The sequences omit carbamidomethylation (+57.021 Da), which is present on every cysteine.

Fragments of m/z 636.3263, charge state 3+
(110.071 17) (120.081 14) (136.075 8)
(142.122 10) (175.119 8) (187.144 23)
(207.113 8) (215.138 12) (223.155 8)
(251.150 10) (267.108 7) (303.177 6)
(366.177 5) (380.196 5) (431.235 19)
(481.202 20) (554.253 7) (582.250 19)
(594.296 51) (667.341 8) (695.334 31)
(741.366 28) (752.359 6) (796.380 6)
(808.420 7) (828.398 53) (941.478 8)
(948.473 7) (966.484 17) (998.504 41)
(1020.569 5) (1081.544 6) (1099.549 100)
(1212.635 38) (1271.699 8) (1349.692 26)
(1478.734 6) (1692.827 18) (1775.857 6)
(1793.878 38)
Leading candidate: ITDVEHITGLSFYQQR
Confidence: confident
Mods: none
Molecular formula: C85H131N23O27
Mass error: -0.7 ppm
Intensity explained: 90%
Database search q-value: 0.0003
Peak assignments:
110.071	Imm-H
120.081	Imm-F
136.075	Imm-Y
175.119	y1
187.144	a2
215.138	b2
223.155	HI-CO internal
251.150	HI internal
267.108	EH internal
303.177	y2
366.177	VEH internal
431.235	y3
481.202	DVEH internal
594.296	y4
667.341	a6
695.334	b6
741.366	y5
808.420	b7
828.398	y6
941.478	y7
948.473	b9-H2O
966.484	b9
998.504	y8
1081.544	y9-H2O
1099.549	y9
1212.635	y10
1349.692	y11
1478.734	y12
1692.827	y14
1775.857	y15-H2O
1793.878	y15

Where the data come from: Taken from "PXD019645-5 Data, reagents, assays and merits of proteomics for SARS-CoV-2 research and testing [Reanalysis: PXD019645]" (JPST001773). Proteolysis was carried out with trypsin. The data come from Orbitrap Fusion Lumos.